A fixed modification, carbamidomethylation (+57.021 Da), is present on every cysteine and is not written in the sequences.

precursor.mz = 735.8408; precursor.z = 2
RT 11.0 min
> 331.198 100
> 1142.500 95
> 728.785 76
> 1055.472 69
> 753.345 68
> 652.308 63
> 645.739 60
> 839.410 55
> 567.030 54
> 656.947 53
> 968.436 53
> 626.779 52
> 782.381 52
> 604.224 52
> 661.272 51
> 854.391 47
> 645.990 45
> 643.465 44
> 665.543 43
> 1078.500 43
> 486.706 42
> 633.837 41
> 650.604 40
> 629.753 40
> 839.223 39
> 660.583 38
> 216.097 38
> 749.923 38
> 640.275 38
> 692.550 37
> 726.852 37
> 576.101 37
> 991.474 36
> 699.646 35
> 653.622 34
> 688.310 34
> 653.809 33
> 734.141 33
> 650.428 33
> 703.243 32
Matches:
1) LSQSSNTTSSM[Oxidation]PSK, 99%
Theoretical neutral mass: 1469.6668 Da
Matched intensity: 29%
Bonds covered: 6 of 13
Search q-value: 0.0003
Protein's organism: Pisum sativum
Assigned peaks:
- y3+, 331.20
- y12-H2O++, 626.78
- y7+, 753.35
- y8+, 854.39
- y9+, 968.44
- y10-CH4SO+, 991.47
- y10+, 1055.47
- y11-CH4SO+, 1078.50
- y11+, 1142.50

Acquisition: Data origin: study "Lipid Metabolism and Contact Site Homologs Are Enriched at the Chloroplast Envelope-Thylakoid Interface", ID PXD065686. Organism: Lathyrus oleraceus. Sample conditions: material: chloroplast membrane fraction; extract: sucrose gradient membrane fraction, in-gel tryptic digest. Proteolytic enzyme: trypsin. MS used: Orbitrap Eclipse.